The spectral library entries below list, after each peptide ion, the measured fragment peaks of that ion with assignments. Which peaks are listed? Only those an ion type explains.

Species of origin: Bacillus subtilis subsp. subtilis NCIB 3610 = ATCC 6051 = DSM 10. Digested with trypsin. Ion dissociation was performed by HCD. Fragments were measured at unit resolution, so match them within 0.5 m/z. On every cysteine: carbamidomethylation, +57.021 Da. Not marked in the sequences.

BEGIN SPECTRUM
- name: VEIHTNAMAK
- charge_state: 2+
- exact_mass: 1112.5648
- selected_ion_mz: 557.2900
> 201.09; 47 a2 or y2-NH3
> 218.12; 43 y2
> 229.15; 100 b2
> 324.11; 12 b3-H2O
> 349.21; 12 y3
> 386.80; 90 y7++
> 443.40; 75 y8++
> 451.19; 11 a4
> 479.14; 18 b4
> 507.88; 22 y9++
> 534.16; 17 y5
> 548.46; 28 precursor-H2O++
> 635.37; 90 y6
> 765.25; 31 b7
> 772.33; 67 y7
> 773.34; 22 y7 isotope
> 885.36; 29 y8
> 886.30; 13 y8 isotope
> 896.47; 18 b8
END SPECTRUM
How sure: 0.99

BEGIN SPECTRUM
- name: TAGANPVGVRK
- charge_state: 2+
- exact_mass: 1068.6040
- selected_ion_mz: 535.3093
> 212.15; 5 b3-H2O
> 230.14; 35 b3
> 273.16; 10 a4
> 283.18; 5 b4-H2O
> 286.18; 2 y2-NH3
> 301.21; 15 b4
> 303.23; 6 y2
> 328.26; 14 y6++
> 385.38; 12 y7++
> 397.17; 6 b5-H2O
> 398.17; 8 b5-NH3
> 402.27; 3 y3
> 415.19; 10 b5
> 442.24; 3 y4-NH3
> 449.40; 29 y9++
> 459.27; 22 y4
> 460.26; 3 y4 isotope
> 484.93; 15 y10++
> 512.34; 2 b6
> 541.21; 3 y5-NH3
> 558.29; 9 y5
> 559.28; 2 y5 isotope
> 638.31; 6 y6-NH3
> 655.27; 100 y6
> 656.26; 30 y6 isotope
> 769.36; 45 y7
> 770.38; 11 y7 isotope
> 840.45; 8 y8
> 841.50; 3 y8 isotope
> 880.44; 6 y9-NH3
> 881.44; 3 y9-NH3 isotope
> 897.43; 42 y9
> 898.51; 16 y9 isotope
> 968.43; 3 y10
END SPECTRUM
How sure: 0.99

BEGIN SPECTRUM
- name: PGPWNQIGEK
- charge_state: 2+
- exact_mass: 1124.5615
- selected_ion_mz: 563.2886
> 258.18; 7 y2-H2O
> 276.24; 6 y2
> 333.22; 38 y3
> 438.13; 10 b4
> 446.29; 20 y4
> 447.38; 2 y4 isotope
> 486.41; 100 y8++
> 514.90; 20 y9++
> 535.21; 6 b5-NH3
> 552.27; 5 b5
> 556.23; 4 y5-H2O
> 557.23; 7 y5-NH3
> 574.26; 9 y5
> 662.16; 4 b6-H2O
> 663.22; 8 b6-NH3
> 671.37; 6 y6-NH3
> 680.25; 8 b6
> 688.30; 44 y6
> 689.44; 8 y6 isotope
> 765.31; 2 a7
> 793.26; 5 b7
> 874.36; 33 y7
> 875.37; 13 y7 isotope
> 971.42; 24 y8
> 972.56; 10 y8 isotope
> 979.46; 4 b9
> 1028.48; 44 y9
> 1029.54; 21 y9 isotope
END SPECTRUM
How sure: 0.99